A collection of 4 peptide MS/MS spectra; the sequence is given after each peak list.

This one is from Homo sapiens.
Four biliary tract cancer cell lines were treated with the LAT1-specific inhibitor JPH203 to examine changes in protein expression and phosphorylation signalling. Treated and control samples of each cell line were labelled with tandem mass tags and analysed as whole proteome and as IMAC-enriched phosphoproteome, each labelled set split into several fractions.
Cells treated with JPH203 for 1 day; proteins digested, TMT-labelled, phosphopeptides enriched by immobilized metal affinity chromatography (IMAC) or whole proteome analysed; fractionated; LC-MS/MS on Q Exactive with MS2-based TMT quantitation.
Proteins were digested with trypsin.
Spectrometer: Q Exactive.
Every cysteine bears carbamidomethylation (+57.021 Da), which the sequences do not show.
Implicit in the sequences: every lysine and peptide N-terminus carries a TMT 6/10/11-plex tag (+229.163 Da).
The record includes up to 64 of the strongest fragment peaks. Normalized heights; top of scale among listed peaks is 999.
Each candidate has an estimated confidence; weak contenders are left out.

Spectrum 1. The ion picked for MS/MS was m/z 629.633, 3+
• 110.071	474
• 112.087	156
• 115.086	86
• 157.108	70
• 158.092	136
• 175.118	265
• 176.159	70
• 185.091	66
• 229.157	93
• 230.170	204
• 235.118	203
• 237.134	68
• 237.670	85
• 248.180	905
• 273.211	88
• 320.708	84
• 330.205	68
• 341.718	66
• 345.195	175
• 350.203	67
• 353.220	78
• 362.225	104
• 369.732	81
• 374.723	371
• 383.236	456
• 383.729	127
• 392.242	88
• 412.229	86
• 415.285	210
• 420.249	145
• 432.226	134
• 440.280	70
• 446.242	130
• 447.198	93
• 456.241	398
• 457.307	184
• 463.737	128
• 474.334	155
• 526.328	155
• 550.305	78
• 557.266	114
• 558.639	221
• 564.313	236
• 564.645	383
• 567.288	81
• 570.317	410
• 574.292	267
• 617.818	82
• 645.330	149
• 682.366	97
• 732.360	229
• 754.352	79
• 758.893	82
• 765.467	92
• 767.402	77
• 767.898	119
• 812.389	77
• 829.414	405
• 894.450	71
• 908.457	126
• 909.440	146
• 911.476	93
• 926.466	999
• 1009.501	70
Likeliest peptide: ARS[Phospho]RT[Phospho]PPSAPSQSR - 99%
Monoisotopic mass: 1885.8764 Da
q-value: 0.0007
Protein: Serine/arginine repetitive matrix protein 2 (SRRM2, Q9UQ35)
Explained peaks: 112.087 imm. R-NH3 | 157.108 y1-H2O | 158.092 y1-NH3 | 175.118 y1 | 229.157 b2 2+ | 230.170 tag ion | 273.211 a1 | 341.718 b4-H3PO4 2+ | 432.226 b5-H3PO4 2+ | 440.280 b2-NH3 | 457.307 b2 | 463.737 y9 2+ | 526.328 b3-H3PO4 | 557.266 y5-NH3 | 574.292 y5 | 645.330 y6 | 732.360 y7 | 812.389 y8-NH3 | 829.414 y8 | 908.457 y9-H2O | 909.440 y9-NH3 | 926.466 y9 | 1009.501 y10-H3PO4

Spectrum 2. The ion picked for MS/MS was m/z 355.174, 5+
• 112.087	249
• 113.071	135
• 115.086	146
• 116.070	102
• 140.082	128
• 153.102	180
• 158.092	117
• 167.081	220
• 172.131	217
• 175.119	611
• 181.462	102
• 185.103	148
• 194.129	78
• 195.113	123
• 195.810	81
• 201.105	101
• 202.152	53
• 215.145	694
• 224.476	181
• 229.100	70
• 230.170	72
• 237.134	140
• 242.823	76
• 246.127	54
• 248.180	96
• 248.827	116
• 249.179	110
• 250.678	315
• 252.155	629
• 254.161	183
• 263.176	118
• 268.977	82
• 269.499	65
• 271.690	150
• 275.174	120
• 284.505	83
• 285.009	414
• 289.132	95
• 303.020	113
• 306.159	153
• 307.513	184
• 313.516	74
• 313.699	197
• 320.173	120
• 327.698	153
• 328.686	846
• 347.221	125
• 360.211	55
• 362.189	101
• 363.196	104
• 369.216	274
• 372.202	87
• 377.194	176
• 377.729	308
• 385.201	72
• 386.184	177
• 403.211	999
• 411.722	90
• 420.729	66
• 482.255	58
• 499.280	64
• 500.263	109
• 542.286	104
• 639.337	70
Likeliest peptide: RRET[Phospho]PS[Phospho]PRPMR - 99%
Monoisotopic mass: 1770.8317 Da
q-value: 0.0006
Protein: Serine/arginine repetitive matrix protein 2 (SRRM2, Q9UQ35)
Explained peaks: 112.087 imm. R-NH3 | 158.092 y1-NH3 | 175.119 y1 | 181.462 b2 3+ | 224.476 b3 3+ | 230.170 tag ion | 263.176 b2-NH3 2+ | 271.690 b2 2+ | 289.132 y2-NH3 | 306.159 y2 | 320.173 y5-NH3 2+ | 327.698 b3-NH3 2+ | 328.686 y5 2+ | 363.196 y6-H3PO4 2+ | 377.729 b4-H3PO4 2+ | 385.201 y3-H2O | 386.184 y3-NH3 | 403.211 y3 | 411.722 y7-H3PO4 2+ | 482.255 PRPM internal | 542.286 y4-NH3 | 639.337 y5-NH3

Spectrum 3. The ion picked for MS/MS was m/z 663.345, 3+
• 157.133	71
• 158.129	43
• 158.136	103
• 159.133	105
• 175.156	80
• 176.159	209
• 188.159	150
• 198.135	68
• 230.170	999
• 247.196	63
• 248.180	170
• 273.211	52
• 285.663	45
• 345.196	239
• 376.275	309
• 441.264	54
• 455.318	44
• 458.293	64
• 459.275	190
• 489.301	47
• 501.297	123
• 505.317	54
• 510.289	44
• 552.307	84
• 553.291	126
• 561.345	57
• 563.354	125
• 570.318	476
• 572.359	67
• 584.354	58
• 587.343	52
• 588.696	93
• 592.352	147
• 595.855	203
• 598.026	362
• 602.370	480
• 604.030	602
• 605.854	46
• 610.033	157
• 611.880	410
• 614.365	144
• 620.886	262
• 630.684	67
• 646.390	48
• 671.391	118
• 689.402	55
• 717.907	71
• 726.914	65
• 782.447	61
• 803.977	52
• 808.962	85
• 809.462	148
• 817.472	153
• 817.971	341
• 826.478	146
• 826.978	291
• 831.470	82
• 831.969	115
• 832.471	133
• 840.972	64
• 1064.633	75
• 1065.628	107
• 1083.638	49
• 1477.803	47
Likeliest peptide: DRS[Phospho]PPKS[Phospho]PEK - 99%
Monoisotopic mass: 1987.0149 Da
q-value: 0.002
Protein: Serine/arginine repetitive matrix protein 2 (SRRM2, Q9UQ35)
Explained peaks: 230.170 tag ion | 285.663 b3-H3PO4 2+ | 345.196 b1 | 376.275 y1 | 501.297 b2 | 505.317 y2 | 561.345 b6-H3PO4 2+ | 563.354 y6-H3PO4 2+ | 570.318 b3-H3PO4 | 584.354 y3-H2O | 602.370 y3 | 611.880 y7-H3PO4 2+ | 630.684 parent-H3PO4 3+ | 671.391 y4-H3PO4

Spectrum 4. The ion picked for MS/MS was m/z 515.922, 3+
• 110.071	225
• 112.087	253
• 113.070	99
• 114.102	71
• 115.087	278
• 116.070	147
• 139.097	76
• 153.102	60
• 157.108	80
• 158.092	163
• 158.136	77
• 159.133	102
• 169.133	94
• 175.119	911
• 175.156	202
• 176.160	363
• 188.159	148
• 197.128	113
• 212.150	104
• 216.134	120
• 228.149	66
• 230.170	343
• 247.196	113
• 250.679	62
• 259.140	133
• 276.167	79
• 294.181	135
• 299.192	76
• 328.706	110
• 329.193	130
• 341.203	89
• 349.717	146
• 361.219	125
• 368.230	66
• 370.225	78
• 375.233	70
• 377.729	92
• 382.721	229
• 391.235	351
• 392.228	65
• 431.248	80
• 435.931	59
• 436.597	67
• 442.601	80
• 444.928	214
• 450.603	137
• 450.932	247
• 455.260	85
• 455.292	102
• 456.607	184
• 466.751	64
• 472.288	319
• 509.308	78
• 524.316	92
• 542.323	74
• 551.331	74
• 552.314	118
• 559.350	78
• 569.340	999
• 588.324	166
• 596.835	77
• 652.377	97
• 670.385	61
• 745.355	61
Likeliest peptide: S[Phospho]RSRT[Phospho]PPVTR - 90%; else SRS[Phospho]RT[Phospho]PPVTR - 5%
Same sequence; the site is what is uncertain.
Monoisotopic mass: 1544.7428 Da
Protein: Serine/arginine repetitive matrix protein 2 (SRRM2, Q9UQ35)
Explained peaks for the first candidate: 112.087 imm. R-NH3 | 157.108 y1-H2O | 158.092 y1-NH3 | 175.119 y1 | 228.149 b2-H3PO4 2+ | 230.170 tag ion | 259.140 y2-NH3 | 276.167 y2 | 294.181 PPV internal | 349.717 b4-H3PO4 2+ | 375.233 y3 | 455.260 y4-NH3 | 455.292 b2-H3PO4 | 472.288 y4 | 542.323 b3-H3PO4 | 551.331 y5-H2O | 552.314 y5-NH3 | 569.340 y5 | 652.377 y6-H3PO4